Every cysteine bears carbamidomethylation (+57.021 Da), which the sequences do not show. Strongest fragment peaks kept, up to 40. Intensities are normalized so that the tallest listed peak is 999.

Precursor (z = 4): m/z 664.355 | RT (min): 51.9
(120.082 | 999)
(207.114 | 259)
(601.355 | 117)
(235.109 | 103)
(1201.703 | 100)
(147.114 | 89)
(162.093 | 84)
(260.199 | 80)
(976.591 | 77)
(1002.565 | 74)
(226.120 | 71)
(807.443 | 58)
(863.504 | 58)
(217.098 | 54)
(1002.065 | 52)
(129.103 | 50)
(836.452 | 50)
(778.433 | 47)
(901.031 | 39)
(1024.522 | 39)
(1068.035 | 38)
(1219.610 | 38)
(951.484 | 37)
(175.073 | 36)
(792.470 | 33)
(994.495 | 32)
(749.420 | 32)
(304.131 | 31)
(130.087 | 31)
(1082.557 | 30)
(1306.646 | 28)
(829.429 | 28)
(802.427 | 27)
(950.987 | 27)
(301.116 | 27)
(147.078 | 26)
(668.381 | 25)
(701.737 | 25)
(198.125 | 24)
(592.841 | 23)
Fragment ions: imm. F 120.08 | y1-H2O 129.10 | y1-NH3 130.09 | internal SS-CO 147.08 | y1 147.11 | internal SS 175.07 | internal PQ-CO 198.13 | a2 207.11 | b2-H2O 217.10 | internal PQ 226.12 | b2 235.11 | y2 260.20 | b3-H2O 304.13 | y11-NH3++ 592.84 | y11++ 601.36 | y18+++ 668.38 | y21+++ 749.42 | y22+++ 778.43 | y7 792.47 | y23+++ 807.44 | y24+++ 836.45 | y8 863.50 | y16++ 901.03 | y9 976.59 | y18++ 1002.07 | y18++ M+1 1002.57 | b21++ 1068.04 | y11 1201.70
Match: FSSSGSVSDHLVLHPQLATGNFIIK
Probability: 99%
Mods: none
Formula: C120H188N32O36
Calculated mass: 2653.3864 Da
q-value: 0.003
Observed mass: 2653.391 Da
Termini: one end was not made by the enzyme

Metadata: The proteins were cleaved with trypsin. Precursors were fragmented using HCD; instrument: Orbitrap Exploris 480.